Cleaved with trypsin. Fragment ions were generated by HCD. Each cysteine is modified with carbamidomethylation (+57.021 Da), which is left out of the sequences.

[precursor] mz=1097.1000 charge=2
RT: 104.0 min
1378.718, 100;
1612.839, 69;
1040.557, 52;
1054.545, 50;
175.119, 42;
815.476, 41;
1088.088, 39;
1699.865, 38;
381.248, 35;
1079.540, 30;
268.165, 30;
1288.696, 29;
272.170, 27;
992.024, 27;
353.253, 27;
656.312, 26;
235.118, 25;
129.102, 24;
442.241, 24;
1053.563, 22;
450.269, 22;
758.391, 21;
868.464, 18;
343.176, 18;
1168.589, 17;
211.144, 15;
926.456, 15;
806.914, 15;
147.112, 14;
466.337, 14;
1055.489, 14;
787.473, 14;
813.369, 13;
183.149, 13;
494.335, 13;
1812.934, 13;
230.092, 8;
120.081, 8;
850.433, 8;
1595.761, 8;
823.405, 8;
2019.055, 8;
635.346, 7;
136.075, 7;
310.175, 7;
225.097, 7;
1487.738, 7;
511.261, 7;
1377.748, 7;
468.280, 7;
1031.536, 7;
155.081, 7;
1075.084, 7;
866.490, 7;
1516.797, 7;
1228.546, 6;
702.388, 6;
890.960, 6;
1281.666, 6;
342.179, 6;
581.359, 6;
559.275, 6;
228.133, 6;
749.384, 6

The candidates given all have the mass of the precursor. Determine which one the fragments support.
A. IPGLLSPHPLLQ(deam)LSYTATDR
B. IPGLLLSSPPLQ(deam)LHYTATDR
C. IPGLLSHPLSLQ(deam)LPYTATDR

The answer is A. Matches among the b and y ions: 23 for A, 12 for B and 18 for C.

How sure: secure, 99%
Ion assignments: Y immonium at 136.075, int PG at 155.081, y1 at 175.119, a2 at 183.149, b2 at 211.144, int PH at 235.118, b3 at 268.165, a4 at 353.253, b4 at 381.248, a5 at 466.337, int PGLLS at 468.280, b5 at 494.335, b6 at 581.359, y13-H2O 2+ at 749.384, y13 2+ at 758.391, y14 2+ at 806.914, y7 at 813.369, b8 at 815.476, y15 2+ at 850.433, b16 2+ at 866.490, y8 at 926.456, y18 2+ at 992.024, y19-H2O 2+ at 1031.536, y19 2+ at 1040.557, y9 at 1055.489, precursor-H2O 2+ at 1088.088, y10 at 1168.589, y11 at 1281.666, y12 at 1378.718, y14 at 1612.839, y15 at 1699.865, y16 at 1812.934, b19 at 2019.055